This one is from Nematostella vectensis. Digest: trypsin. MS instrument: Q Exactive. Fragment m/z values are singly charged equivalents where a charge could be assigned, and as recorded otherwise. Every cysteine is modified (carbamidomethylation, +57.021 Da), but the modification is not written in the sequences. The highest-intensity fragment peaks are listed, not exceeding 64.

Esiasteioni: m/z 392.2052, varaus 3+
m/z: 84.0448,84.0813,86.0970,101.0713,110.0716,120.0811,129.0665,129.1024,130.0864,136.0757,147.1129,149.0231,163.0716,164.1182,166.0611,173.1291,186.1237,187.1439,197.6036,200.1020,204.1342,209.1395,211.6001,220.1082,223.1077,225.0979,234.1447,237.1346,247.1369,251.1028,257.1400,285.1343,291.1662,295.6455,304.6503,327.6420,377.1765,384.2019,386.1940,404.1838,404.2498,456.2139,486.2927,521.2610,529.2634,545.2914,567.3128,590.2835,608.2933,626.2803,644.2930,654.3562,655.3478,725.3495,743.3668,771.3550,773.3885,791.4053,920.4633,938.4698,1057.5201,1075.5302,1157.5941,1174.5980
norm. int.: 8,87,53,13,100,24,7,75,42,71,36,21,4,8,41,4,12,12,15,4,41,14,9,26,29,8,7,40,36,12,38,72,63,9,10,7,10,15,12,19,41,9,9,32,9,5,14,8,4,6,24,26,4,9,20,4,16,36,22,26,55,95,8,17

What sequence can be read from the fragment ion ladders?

Precursor m/z = 392.2052, charge = 3+, neutral mass = 1173.594 Da.

y series, read from the C-terminus, beginning at water plus a proton (19.018):
y1 147.1129: +128.0951 = K
y2 204.1342: +57.0213 = G
y3 291.1662: +87.0320 = S
y4 404.2498: +113.0836 = L/I
y5 567.3128: +163.0630 = Y
y7 791.4053: +224.0925 = a mass that would fit H + S
y8 938.4698: +147.0645 = F
y9 1075.5302: +137.0604 = H
The last y ion falls 99.07 short of MH+, which corresponds to V

b series from the N-terminal end, starting value H+ (1.007):
b2 237.1346: +236.1273 = a mass that would fit H + V
b3 384.2019: +147.0673 = F
b4 521.2610: +137.0591 = H
b5 608.2933: +87.0323 = S
b6 771.3550: +163.0617 = Y

The peptide VHFHSYLSGK is the match, with a theoretical mass of 1173.593 Da. The mass differences alone cannot distinguish L from I.

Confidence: confident
Ions assigned: 84.0813 imm K-NH3 | 86.0970 imm L/I | 110.0716 imm H | 120.0811 imm F | 129.1024 y1-H2O | 130.0864 y1-NH3 | 136.0757 imm Y | 147.1129 y1 | 186.1237 y2-H2O | 204.1342 y2 | 209.1395 a2 | 223.1077 int. SY-CO | 225.0979 int. HS | 237.1346 b2 | 251.1028 int. SY | 257.1400 int. HF-CO | 285.1343 int. HF | 291.1662 y3 | 295.6455 b5-H2O++ | 304.6503 b5++ | 377.1765 b6-H2O++ | 384.2019 b3 | 404.2498 y4 | 521.2610 b4 | 529.2634 y9-H2O++ | 567.3128 y5 | 590.2835 b5-H2O | 608.2933 b5 | 743.3668 a6 | 771.3550 b6 | 773.3885 y7-H2O | 791.4053 y7 | 920.4633 y8-H2O | 938.4698 y8 | 1057.5201 y9-H2O | 1075.5302 y9 | 1174.5980 precursor